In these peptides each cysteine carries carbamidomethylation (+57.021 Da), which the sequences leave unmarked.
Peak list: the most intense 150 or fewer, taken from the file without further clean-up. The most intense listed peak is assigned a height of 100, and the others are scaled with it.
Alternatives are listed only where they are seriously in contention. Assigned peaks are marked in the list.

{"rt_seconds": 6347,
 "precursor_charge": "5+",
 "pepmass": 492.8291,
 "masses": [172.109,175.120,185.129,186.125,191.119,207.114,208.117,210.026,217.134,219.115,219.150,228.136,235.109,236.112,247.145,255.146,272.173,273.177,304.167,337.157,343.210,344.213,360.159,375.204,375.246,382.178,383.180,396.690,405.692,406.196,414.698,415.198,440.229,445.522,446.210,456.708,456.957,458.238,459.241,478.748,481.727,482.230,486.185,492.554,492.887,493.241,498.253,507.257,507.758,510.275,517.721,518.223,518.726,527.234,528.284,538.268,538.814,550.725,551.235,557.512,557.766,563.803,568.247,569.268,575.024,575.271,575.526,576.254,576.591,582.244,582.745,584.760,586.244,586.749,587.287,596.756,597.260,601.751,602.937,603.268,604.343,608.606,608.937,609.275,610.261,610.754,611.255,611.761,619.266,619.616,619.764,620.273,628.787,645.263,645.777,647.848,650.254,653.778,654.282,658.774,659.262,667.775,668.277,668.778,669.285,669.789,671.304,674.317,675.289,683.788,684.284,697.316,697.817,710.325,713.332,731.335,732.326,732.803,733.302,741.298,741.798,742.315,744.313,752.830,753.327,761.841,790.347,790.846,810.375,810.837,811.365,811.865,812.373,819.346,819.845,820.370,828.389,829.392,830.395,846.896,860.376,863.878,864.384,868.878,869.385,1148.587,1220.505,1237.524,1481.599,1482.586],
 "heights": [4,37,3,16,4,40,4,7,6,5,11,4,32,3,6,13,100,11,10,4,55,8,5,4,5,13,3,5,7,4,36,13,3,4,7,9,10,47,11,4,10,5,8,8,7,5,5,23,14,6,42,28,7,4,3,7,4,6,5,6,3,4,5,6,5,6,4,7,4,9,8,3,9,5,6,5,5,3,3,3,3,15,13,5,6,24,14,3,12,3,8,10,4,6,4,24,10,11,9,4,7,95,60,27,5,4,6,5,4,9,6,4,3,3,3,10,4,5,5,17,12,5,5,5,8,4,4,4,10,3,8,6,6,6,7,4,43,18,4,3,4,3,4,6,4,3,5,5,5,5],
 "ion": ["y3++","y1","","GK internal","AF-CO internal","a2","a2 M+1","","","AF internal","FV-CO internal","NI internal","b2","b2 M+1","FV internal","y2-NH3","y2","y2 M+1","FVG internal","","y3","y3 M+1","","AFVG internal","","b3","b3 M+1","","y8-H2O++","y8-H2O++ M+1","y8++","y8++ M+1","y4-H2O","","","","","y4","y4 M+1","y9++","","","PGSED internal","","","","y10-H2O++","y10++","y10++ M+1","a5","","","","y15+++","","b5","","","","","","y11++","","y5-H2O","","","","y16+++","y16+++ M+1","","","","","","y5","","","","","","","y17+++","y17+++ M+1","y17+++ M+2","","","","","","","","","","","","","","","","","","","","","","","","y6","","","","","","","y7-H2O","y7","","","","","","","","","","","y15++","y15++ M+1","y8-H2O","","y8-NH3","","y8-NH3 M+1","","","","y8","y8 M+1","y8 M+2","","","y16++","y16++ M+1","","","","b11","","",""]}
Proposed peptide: YAFVGVPFDEGNIGKPGSEDAPR and a calcium ion in place of two protons (+37.947 Da), position not fixed by the fragments (0.90)
Neutral mass: 2459.109 Da

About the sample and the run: Enzyme: trypsin. Acquired on Q Exactive.